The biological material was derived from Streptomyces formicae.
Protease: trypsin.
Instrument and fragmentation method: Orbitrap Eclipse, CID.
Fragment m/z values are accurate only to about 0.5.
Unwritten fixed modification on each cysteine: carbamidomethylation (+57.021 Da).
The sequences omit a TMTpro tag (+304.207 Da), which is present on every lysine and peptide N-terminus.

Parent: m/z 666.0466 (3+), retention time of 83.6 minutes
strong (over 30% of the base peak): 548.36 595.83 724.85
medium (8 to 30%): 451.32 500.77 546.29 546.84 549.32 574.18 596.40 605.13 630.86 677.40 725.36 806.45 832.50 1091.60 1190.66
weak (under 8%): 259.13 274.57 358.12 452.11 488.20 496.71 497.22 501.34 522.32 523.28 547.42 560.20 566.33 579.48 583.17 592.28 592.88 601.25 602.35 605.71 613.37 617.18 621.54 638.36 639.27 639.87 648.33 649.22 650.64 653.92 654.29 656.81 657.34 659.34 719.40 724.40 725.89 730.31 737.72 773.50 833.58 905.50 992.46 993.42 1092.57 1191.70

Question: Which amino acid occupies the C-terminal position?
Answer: K (lysine).

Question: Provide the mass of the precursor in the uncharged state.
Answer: The neutral mass is 1995.118 Da, from (m/z − 1.00728) × 3.

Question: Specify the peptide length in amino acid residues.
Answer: Peptide length = 12 residues.

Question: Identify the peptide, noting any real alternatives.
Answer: DLSVICVVEEPK
Probability correct: 99%

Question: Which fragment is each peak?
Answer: 548.36 (y2); 595.83 (b8++); 724.85 (b10++); 546.29 (b7++); 549.32 (y2 M+1); 451.32 (y1); 1091.60 (b7); 832.50 (b5); 806.45 (y4); 677.40 (y3); 1190.66 (b8); 773.50 (b11++); 592.28 (a3); 1092.57 (b7 M+1); 992.46 (b6); 719.40 (b4); 1191.70 (b8 M+1); 905.50 (y5); 602.35 (b3-H2O); 833.58 (b5 M+1); 993.42 (b6 M+1)

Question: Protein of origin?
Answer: Recombination protein RecR (recR, A0A291QCF3), residues 77 to 88.

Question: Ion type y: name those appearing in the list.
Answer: y1, y2, y3, y4 and y5.

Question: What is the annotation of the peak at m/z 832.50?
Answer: The peak at m/z 832.50 is b5: the first 5 residues (DLSVI), charge 1+.